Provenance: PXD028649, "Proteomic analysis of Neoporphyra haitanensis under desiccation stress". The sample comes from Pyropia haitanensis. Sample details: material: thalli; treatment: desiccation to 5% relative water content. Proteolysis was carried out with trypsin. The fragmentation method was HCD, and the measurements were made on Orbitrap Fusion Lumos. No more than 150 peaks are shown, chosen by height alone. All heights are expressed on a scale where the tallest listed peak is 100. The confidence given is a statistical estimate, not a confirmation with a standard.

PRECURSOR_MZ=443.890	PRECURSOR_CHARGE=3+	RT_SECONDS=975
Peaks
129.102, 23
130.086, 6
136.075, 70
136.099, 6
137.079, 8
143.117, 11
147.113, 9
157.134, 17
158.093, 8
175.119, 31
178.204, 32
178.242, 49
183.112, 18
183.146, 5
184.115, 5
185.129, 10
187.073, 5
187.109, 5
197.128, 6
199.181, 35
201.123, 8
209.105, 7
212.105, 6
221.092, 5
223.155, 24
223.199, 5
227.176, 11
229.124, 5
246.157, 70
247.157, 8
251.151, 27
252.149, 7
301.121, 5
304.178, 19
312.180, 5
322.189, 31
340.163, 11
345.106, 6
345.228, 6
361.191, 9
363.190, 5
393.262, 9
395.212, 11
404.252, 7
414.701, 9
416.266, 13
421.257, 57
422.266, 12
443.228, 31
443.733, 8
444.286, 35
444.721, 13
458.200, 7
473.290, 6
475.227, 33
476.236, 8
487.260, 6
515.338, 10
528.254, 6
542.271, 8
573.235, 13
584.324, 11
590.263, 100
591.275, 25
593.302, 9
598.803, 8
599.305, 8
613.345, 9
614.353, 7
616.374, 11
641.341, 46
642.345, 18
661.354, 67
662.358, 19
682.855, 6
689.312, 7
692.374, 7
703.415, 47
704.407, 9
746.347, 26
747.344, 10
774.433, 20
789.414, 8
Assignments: [(590.263, "y5"), (246.157, "y2"), (136.075, "imm(Y)"), (421.257, "b4"), (641.341, "b6"), (475.227, "y4"), (322.189, "b3"), (175.119, "y1"), (251.151, "b2"), (746.347, "y7"), (223.155, "a2"), (304.178, "b3-H2O"), (642.345, "b6 isotope"), (157.134, "IA-CO internal"), (573.235, "y5-NH3"), (584.324, "b5"), (747.344, "y7 isotope"), (185.129, "IA internal"), (393.262, "a4"), (613.345, "a6"), (361.191, "y3"), (476.236, "b9-H2O++"), (158.093, "y1-NH3"), (137.079, "imm(Y) isotope"), (247.157, "y2 isotope"), (689.312, "y6"), (614.353, "a6 isotope"), (458.200, "y4-NH3"), (345.106, "DND internal"), (187.073, "DA internal"), (221.092, "YG internal")]
ID: HIAVYGVDNDAR, probability 99%
Mods: none
Chemical formula: C57H88N18O19
Intensity explained: 50%
Measured neutral mass: 1328.648 Da
Order not fixed by the main ion series: H1-I2